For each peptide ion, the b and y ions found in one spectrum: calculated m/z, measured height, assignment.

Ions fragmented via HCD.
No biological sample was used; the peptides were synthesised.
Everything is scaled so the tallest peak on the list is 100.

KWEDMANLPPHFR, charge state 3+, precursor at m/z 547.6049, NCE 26
653.352:100 y5
327.180:66 y5++
875.372:44 b7
556.299:39 y4
988.456:17 b8
761.329:15 b6
756.856:9 y12++
175.119:8 y1
494.731:7 b8++
438.189:6 b7++
690.292:3 b5
322.187:3 y2
476.262:3 y8++
383.722:2 y6++
459.246:2 y3

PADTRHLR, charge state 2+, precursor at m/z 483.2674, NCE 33
341.709:100 y5++
175.119:29 y1
791.416:7 b7
399.222:6 y6++
284.124:6 b3
169.097:6 b2
425.262:5 y3
541.273:4 b5
396.212:4 b7++
288.203:3 y2

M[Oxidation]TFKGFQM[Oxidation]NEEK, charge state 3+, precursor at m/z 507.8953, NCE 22
502.222:100 b8++
637.298:29 y10++
687.822:12 y11++
666.276:6 y5
276.155:6 y2
563.763:6 y9++
249.090:5 b2
519.241:4 y4
147.113:3 y1
471.205:3 y7++
623.765:3 b10++
728.344:2 b6
397.671:2 y6++
364.675:2 b6++
333.642:1 y5++
428.705:1 b7++
794.335:1 y6
499.716:1 y8++
998.425:1 y8
405.198:1 y3
581.275:1 b5
856.402:1 b7
524.254:1 b4

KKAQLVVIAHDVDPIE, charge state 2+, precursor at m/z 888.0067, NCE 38
358.197:100 y3
602.364:57 b11++
257.197:49 b2
261.145:43 y2
767.514:40 b7
880.598:38 b8
668.445:36 b6
709.412:32 b13++
569.377:30 b5
148.060:28 y1
328.234:26 b3
824.378:25 y7
473.224:16 y4
1417.816:14 b13
1203.721:13 b11
456.293:9 b4

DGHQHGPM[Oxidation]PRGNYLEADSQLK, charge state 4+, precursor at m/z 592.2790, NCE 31
732.315:100 b13++
790.394:63 y7
661.352:53 y6
650.784:47 b12++
590.314:31 y5
475.287:27 y4
788.857:22 b14++
488.546:17 b13+++
147.113:15 y1
853.379:12 b15++
575.232:11 b5
438.173:11 b4
260.197:10 y2
745.884:8 y13++
569.255:8 b15+++
310.115:8 b3
632.254:6 b6
434.191:6 b12+++
903.478:4 y8
526.241:3 b14+++
388.255:3 y3
438.674:3 b8++
565.251:3 b10++
288.120:3 b5++
316.630:3 b6++
631.276:3 b17+++
946.411:3 b17++
593.762:2 b11++
896.438:2 y16++
888.897:2 b16++
867.928:2 y15++
365.157:2 b7++
331.179:2 y6++
295.661:1 y5++
643.648:1 y17+++
578.954:1 y15+++
876.342:1 b8
819.401:1 y14++
173.056:1 b2
590.796:1 y10++
989.927:1 b18++
1237.606:1 y11
452.243:1 y8++

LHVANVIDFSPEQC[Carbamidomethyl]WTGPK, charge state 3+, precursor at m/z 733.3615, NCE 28
551.753:100 y9++
1102.499:64 y9
862.478:42 b8
634.367:42 b6
595.269:17 y10++
1096.579:17 b10
876.403:15 y7
431.743:14 b8++
747.451:13 b7
1189.531:10 y10
1009.547:10 b9
301.187:9 y3
548.793:9 b10++
251.150:9 b2
1005.446:9 y8
535.299:8 b5
350.219:8 b3
402.235:7 y4
588.314:6 y5
1451.626:6 y12
374.229:6 b7++
505.277:3 b9++
421.256:3 b4
244.166:3 y2
1336.599:3 y11
317.687:2 b6++
438.705:2 y7++
147.113:1 y1
668.803:1 y11++